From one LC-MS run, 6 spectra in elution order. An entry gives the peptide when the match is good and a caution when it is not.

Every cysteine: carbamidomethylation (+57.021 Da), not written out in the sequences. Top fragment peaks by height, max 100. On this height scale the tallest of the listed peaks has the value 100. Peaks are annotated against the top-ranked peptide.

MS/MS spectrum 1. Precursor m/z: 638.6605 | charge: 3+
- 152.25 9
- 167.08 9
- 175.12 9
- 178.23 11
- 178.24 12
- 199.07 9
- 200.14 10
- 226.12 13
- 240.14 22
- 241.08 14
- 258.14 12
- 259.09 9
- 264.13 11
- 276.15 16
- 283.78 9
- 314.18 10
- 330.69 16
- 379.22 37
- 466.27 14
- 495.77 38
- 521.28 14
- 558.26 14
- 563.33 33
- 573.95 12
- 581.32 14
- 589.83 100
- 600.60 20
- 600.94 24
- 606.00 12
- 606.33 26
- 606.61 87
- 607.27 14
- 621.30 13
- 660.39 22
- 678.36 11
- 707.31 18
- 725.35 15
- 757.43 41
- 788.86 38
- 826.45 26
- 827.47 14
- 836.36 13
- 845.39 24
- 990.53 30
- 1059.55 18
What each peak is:
- y1 +R, 175.12
- y4 +PPP, 466.27
- y5 +P, 563.33
- y6 +P, 660.39
- y6^2, 330.69
- y7 +P, 757.43
- y7^2, 379.22
- b5, 678.36
- b8 +PSK, 990.53
- b8^2, 495.77
- y8-H3PO4, 826.45
- b9-H3PO4, 1059.55
- precursor-H3PO4^3, 606.00
Putative peptide: YRTEKPSKS(ph)PPPPPPR, probable, 90%
PTMs: phosphorylation on S9
Monoisotopic mass: 1912.9560 Da
Precursor error: +1.9 ppm
Organism: Mus musculus

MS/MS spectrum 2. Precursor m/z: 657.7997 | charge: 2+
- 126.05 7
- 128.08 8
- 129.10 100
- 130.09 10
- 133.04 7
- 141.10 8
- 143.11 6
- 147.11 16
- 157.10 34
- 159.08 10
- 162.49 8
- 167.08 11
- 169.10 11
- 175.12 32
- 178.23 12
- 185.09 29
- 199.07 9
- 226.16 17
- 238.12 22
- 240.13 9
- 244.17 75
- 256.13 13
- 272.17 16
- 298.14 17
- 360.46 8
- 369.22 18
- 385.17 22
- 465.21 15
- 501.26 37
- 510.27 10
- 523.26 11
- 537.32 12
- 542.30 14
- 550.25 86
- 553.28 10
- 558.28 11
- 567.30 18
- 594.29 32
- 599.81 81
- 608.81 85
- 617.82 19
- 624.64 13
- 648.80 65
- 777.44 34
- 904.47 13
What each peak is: no ion series assigned
Putative peptide: unassigned

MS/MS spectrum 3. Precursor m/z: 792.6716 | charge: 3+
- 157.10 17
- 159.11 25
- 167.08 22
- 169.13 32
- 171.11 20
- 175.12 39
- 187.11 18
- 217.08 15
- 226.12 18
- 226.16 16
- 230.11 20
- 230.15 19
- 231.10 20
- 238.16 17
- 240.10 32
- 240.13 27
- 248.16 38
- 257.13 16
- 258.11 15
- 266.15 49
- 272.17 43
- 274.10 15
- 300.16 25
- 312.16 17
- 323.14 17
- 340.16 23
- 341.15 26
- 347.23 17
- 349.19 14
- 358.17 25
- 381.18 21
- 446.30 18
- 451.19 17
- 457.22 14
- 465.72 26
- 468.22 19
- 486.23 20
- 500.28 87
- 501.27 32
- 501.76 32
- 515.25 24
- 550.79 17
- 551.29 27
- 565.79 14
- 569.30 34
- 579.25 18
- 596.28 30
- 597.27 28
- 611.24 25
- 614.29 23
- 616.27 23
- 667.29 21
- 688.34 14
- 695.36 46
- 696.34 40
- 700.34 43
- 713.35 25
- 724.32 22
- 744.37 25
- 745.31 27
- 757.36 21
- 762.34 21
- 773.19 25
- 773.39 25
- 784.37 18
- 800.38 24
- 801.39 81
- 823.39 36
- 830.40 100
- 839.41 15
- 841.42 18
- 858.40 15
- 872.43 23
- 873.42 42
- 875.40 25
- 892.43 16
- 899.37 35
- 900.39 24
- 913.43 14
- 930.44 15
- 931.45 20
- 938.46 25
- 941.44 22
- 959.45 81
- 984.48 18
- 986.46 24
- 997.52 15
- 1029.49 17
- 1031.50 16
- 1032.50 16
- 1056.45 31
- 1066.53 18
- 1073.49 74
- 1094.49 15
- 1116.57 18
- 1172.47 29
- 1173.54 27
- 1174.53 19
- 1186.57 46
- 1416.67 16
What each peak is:
- y1 +R, 175.12
- y4 +PVE, 500.28
- y5 +S(ph), 667.29
- y7 +TM, 899.37
- y10 +DSA, 1172.47
- b2 +QQ, 257.13
- b3 +T, 358.17
- b4 +Q, 486.23
- b5 +Q, 614.29
- b6 +V, 713.35
- b7 +Q, 841.42
- y5-H3PO4, 569.30
- y6-H3PO4, 700.34
- y7-H3PO4, 801.39
- y8-H3PO4, 872.43
- y9-H3PO4, 959.45
- y11-H3PO4, 1173.54
- b2-NH3, 240.10
- b3-H2O, 340.16
- b3-NH3, 341.15
- b4-H2O, 468.22
- b5-H2O, 596.28
- b5-NH3, 597.27
- b6-H2O, 695.36
- b6-NH3, 696.34
- b7-H2O, 823.39
- int(DSA), 274.10
- int(PVD), 312.16
Putative peptide: QQTQQVQS(ph)PVDSATMS(ph)PVER, secure, 99%
PTMs: phosphorylation on S8 and phosphorylation on S16
Monoisotopic mass: 2374.9866 Da
Precursor error: +2.7 ppm
Organism: Mus musculus

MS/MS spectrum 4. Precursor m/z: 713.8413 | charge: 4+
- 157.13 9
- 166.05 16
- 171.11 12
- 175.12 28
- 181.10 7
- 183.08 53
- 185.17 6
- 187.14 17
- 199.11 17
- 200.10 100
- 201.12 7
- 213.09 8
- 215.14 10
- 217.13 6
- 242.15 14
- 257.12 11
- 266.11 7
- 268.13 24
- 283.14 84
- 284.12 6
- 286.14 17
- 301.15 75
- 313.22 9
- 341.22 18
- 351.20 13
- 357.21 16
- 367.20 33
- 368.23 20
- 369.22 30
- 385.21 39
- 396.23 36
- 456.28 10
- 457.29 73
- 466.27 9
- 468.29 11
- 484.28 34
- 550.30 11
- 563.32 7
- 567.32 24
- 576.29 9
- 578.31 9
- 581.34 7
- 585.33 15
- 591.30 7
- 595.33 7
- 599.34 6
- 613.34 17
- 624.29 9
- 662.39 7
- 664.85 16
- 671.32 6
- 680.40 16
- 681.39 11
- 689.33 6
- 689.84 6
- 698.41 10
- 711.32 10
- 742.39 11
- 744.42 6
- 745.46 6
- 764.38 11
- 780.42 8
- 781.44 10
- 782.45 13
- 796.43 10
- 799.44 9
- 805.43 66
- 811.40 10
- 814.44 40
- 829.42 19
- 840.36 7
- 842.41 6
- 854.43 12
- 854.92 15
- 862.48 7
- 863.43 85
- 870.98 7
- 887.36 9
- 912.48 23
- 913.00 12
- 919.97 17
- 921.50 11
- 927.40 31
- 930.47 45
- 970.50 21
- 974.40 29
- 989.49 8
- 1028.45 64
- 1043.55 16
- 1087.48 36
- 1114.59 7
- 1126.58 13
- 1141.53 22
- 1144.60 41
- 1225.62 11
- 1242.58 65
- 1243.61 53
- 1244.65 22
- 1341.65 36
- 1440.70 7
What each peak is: no ion series assigned
Putative peptide: unknown

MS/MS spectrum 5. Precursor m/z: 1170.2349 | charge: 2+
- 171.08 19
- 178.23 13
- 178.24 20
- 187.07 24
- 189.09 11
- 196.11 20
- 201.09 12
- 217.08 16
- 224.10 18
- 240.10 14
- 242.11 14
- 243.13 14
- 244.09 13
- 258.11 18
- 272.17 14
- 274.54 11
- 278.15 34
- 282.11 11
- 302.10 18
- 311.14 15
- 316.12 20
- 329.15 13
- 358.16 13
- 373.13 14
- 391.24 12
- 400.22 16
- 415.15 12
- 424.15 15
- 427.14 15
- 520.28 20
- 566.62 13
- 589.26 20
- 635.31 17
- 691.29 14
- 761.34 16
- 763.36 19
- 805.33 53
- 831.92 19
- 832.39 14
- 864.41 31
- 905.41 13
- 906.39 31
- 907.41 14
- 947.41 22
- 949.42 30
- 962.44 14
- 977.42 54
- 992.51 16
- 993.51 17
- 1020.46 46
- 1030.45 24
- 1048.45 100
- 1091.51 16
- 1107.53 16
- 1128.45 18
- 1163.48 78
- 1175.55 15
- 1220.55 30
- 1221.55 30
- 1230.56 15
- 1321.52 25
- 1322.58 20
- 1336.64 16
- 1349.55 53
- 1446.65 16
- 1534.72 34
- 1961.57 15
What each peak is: no ion series assigned
Putative peptide: unidentified

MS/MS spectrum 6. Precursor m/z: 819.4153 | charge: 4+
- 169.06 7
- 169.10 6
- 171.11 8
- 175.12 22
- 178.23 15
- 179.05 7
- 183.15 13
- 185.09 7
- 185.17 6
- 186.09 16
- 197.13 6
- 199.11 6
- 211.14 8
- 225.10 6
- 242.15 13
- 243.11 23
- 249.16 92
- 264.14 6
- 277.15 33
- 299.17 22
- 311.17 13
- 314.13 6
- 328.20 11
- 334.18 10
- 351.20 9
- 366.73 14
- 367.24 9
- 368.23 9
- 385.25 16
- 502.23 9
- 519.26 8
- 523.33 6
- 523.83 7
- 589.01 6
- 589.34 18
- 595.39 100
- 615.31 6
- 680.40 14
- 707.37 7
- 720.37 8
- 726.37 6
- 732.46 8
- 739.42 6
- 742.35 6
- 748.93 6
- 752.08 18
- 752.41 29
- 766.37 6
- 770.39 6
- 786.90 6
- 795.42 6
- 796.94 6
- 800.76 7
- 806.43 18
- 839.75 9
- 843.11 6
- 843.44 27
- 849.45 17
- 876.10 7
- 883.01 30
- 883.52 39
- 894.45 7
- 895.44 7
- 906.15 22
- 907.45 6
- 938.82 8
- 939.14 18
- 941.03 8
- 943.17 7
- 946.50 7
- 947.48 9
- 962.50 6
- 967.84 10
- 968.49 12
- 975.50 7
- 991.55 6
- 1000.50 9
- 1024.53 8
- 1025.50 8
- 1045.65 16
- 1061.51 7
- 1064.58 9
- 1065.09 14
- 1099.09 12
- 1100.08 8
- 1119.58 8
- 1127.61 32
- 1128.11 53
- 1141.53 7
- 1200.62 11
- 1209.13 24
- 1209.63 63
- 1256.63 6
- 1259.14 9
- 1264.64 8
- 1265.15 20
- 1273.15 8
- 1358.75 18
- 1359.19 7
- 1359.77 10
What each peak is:
- y1 +R, 175.12
- y3 +PL, 385.25
- y5 +PL, 595.39
- y6 +H, 732.46
- y6^2, 366.73
- y9 +LLS, 1045.65
- y9^2, 523.33
- y15^2, 883.01
- y15^3, 589.01
- y18^2 +FTD, 1064.58
- b2 +YL, 277.15
- b3 +G, 334.18
- b5 +QG, 519.26
- y3-NH3, 368.23
- y13-H2O^2, 739.42
- y19-H3PO4^2, 1099.09
- y20-H3PO4^2, 1127.61
- y21-H3PO4^2, 1209.13
- y22-H3PO4^2, 1273.15
- b5-NH3, 502.23
- b6-NH3, 615.31
- a2, 249.16
- int(GQG), 243.11
- int(LGQ), 299.17
- int(PTD), 314.13
- y9^2+i, 523.83
- y15^2+i, 883.52
- y18^2+i, 1065.09
- y20-H3PO4^2+i, 1128.11
- y21-H3PO4^2+i, 1209.63
Putative peptide: YLGQGLQYGS(ph)FTDLRHPTDLLSHPLPLR, probable, 85%; alternatively YLGQGLQYGSFT(ph)DLRHPTDLLSHPLPLR, outside chance, 10%
Same sequence; the site is what is uncertain.
PTMs: phosphorylation on S10
Monoisotopic mass: 3273.6336 Da
Precursor error: -0.5 ppm
Organism: Mus musculus

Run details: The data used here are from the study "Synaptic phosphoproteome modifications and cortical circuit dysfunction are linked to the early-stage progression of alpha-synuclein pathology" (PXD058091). Organism(s): Mus musculus. Mice were injected in the cortex or striatum with mouse alpha-synuclein preformed fibrils (PFFs) or monomeric alpha-synuclein as control to model early synucleinopathy. Phosphoproteomics of sensorimotor cortex homogenates 3 months post-injection compares PFF- versus monomer-injected animals for each injection site. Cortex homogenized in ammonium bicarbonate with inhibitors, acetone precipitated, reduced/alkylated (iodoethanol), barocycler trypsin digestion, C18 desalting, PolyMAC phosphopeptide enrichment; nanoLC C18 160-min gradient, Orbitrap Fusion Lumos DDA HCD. Enzyme: trypsin. Acquisition details: instrument Orbitrap Fusion Lumos, fragmentation HCD.